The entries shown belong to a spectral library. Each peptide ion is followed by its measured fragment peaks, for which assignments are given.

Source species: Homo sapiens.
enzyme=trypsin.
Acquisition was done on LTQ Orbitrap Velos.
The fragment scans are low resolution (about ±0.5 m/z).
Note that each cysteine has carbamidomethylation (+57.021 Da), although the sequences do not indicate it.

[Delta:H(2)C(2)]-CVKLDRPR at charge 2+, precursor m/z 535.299
(157.04 : 1) y1-H2O
(159.10 : 2)
(173.02 : 1)
(185.05 : 6)
(187.05 : 1) b1
(201.02 : 2)
(258.09 : 2) a2
(286.11 : 7) b2
(326.11 : 3)
(343.16 : 4)
(371.17 : 7)
(414.18 : 4) b3
(428.16 : 7) y3
(434.80 : 17)
(443.26 : 100)
(456.22 : 4)
(479.01 : 19)
(513.12 : 5)
(517.27 : 11)
(518.24 : 11)
(524.22 : 6)
(526.05 : 22) prec-H2O++
(526.82 : 13)
(557.29 : 5)
(580.90 : 2)
(591.22 : 10)
(592.26 : 3)
(596.41 : 3)
(615.07 : 4)
(641.64 : 6)
(642.35 : 11) b5
(643.32 : 3) b5 iso1
(656.32 : 8) y5
(688.51 : 5)
(689.35 : 4)
(699.31 : 24)
(700.29 : 7)
(702.46 : 6)
(709.34 : 4)
(766.35 : 2) y6-H2O
(784.37 : 15) y6
(785.34 : 4) y6 iso1
(801.33 : 1)
(844.40 : 2)
(869.40 : 8)
(870.51 : 2)
(884.34 : 2)
(885.36 : 40)
(886.36 : 12)
(915.32 : 2)
(956.38 : 5)
(957.36 : 2)
Conf.: highly likely, 90%

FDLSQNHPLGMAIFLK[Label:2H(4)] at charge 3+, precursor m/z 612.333
(217.05 : 5)
(218.03 : 1)
(228.13 : 1)
(235.05 : 5) a2
(255.10 : 4)
(262.08 : 2)
(263.06 : 11) b2
(264.08 : 2)
(272.12 : 1)
(355.07 : 3)
(356.06 : 2)
(357.05 : 4)
(376.17 : 3) b3
(377.19 : 1) b3 iso1
(417.18 : 2)
(427.31 : 1)
(445.27 : 3)
(463.26 : 2) b4
(494.16 : 4)
(495.51 : 3)
(496.47 : 3)
(497.42 : 6) y9++
(511.45 : 2)
(518.59 : 3)
(524.13 : 6)
(525.06 : 8)
(577.44 : 5)
(594.35 : 9)
(595.33 : 9) y5
(600.00 : 17)
(600.88 : 12)
(602.72 : 14)
(603.34 : 8)
(638.00 : 8)
(677.69 : 6)
(678.53 : 7)
(686.05 : 7)
(687.06 : 11) y12++
(690.88 : 7)
(728.15 : 11)
(729.15 : 28)
(730.24 : 44) y13++
(730.92 : 23)
(777.64 : 8)
(785.20 : 12)
(786.13 : 51) b14++
(787.09 : 100) y14++
(835.61 : 4)
(842.60 : 4)
(843.58 : 13)
(844.59 : 24) y15++
(848.58 : 3)
(927.61 : 2)
(976.43 : 2)
(977.42 : 2)
(991.61 : 1)
(992.54 : 1)
(993.53 : 3) y9
(994.54 : 1) y9 iso1
Conf.: almost certain, 99%

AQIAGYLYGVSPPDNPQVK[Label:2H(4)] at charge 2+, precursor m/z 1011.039
(475.27 : 7) y4
(516.23 : 2)
(533.25 : 2)
(550.20 : 5)
(587.34 : 2) b6-NH3
(589.40 : 5) y5
(604.19 : 3) b6
(618.40 : 2)
(629.22 : 2)
(700.34 : 3)
(717.45 : 6) b7
(724.39 : 3)
(736.59 : 2)
(767.38 : 3)
(776.43 : 2)
(801.51 : 3) y7
(835.41 : 3)
(837.40 : 3)
(863.38 : 4) b8-NH3
(880.39 : 21) b8
(881.41 : 10)
(897.43 : 6)
(898.44 : 100) y8
(899.44 : 34) y8 iso1
(916.39 : 7)
(937.43 : 6) b9
(954.66 : 7)
(984.56 : 6)
(985.45 : 73) y9
(986.44 : 27) y9 iso1
(993.58 : 15)
(994.40 : 6)
(1036.47 : 33) b10
(1037.45 : 13) b10 iso1
(1084.50 : 7) y10
(1105.56 : 19) b11-H2O
(1106.48 : 12)
(1123.49 : 70) b11
(1124.47 : 29)
(1132.49 : 6)
(1137.12 : 5)
(1141.52 : 38) y11
(1142.52 : 15) y11 iso1
(1245.56 : 4)
(1246.72 : 2)
(1304.57 : 20) y12
(1305.55 : 11) y12 iso1
(1417.66 : 9) y13
(1418.65 : 4) y13 iso1
(1432.60 : 3) b14
(1471.63 : 14)
(1472.65 : 11)
(1473.65 : 3)
(1546.60 : 8) b15
(1547.67 : 7) b15 iso1
(1580.74 : 2) y14
(1585.60 : 3)
(1637.70 : 3) y15
(1638.75 : 2) y15 iso1
(1770.80 : 3)
(1771.77 : 4) b17
(1772.75 : 2) b17 iso1
(1870.84 : 3) b18
(1871.79 : 4) b18 iso1
Conf.: almost certain, 99%

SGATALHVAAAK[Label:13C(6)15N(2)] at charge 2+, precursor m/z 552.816
(171.07 : 3)
(173.06 : 2)
(216.07 : 5) b3
(226.12 : 8) y2
(271.21 : 2)
(272.14 : 2)
(281.16 : 4)
(297.19 : 10) y3
(299.12 : 11) b4-H2O
(317.13 : 7) b4
(352.16 : 8)
(359.33 : 5) y7++
(368.23 : 19) y4
(369.26 : 5) y4 iso1
(370.17 : 22) b5-H2O
(371.16 : 6)
(388.17 : 13) b5
(394.61 : 5)
(445.36 : 60) y9++
(467.30 : 22) y5
(468.25 : 6) y5 iso1
(471.87 : 11) y10-H2O++
(480.89 : 41) y10++
(483.25 : 19) b6-H2O
(509.43 : 18) y11++
(534.14 : 13)
(535.13 : 24)
(543.85 : 100) prec-H2O++
(545.77 : 6)
(603.35 : 4)
(604.35 : 74) y6
(605.33 : 20) y6 iso1
(610.29 : 3) a7
(620.21 : 5) b7-H2O
(638.30 : 14) b7
(639.32 : 5) b7 iso1
(664.26 : 2)
(676.57 : 3)
(699.43 : 2) y7-H2O
(716.43 : 4)
(717.43 : 69) y7
(718.43 : 24) y7 iso1
(719.37 : 3)
(737.36 : 17) b8
(738.35 : 7) b8 iso1
(787.51 : 3)
(788.46 : 44) y8
(789.45 : 18) y8 iso1
(790.36 : 2)
(808.39 : 14) b9
(809.39 : 6) b9 iso1
(856.39 : 2)
(861.42 : 2) b10-H2O
(879.43 : 15) b10
(880.44 : 8) b10 iso1
(889.49 : 19) y9
(890.49 : 9) y9 iso1
(932.48 : 2) b11-H2O
(933.45 : 2)
(950.46 : 19) b11
(951.46 : 12) b11 iso1
(960.57 : 2) y10
(968.49 : 3)
(969.55 : 2)
Conf.: almost certain, 99%

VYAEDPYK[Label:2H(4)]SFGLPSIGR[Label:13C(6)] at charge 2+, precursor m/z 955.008
(393.15 : 4)
(479.13 : 3)
(529.21 : 6)
(535.29 : 23) y5
(536.28 : 5)
(539.22 : 3)
(578.16 : 6) b5
(624.26 : 3)
(636.31 : 3)
(642.35 : 5)
(643.30 : 4)
(648.36 : 4) y6
(665.63 : 8)
(666.43 : 29) y12++
(705.40 : 15) y7
(723.63 : 12) y13++
(724.32 : 4)
(725.33 : 5)
(726.37 : 6)
(768.47 : 5)
(783.42 : 4)
(788.47 : 6) y14++
(797.42 : 6)
(823.67 : 19)
(824.39 : 10) y15++
(838.34 : 10) b7
(839.45 : 6) b7 iso1
(841.40 : 9)
(852.44 : 17) y8
(853.45 : 6) y8 iso1
(919.37 : 18)
(920.37 : 13)
(926.41 : 14)
(936.44 : 69)
(937.40 : 100)
(938.39 : 16)
(939.46 : 43) y9
(940.44 : 12) y9 iso1
(1003.39 : 2)
(1021.53 : 3)
(1028.14 : 7)
(1029.07 : 3)
(1042.65 : 3)
(1047.28 : 2)
(1057.44 : 4) b9
(1071.53 : 11) y10
(1072.66 : 3) y10 iso1
(1116.59 : 3)
(1174.44 : 4)
(1180.65 : 3)
(1186.45 : 3) b10-H2O
(1191.52 : 2)
(1204.56 : 4) b10
(1234.67 : 5) y11
(1329.56 : 5)
(1330.59 : 13)
(1331.61 : 51) y12
(1332.59 : 20) y12 iso1
(1374.53 : 10) b12
(1375.52 : 4) b12 iso1
(1446.60 : 7) y13
(1447.66 : 3) y13 iso1
(1540.63 : 3) b14-H2O
(1541.72 : 4) b14-NH3
Conf.: almost certain, 99%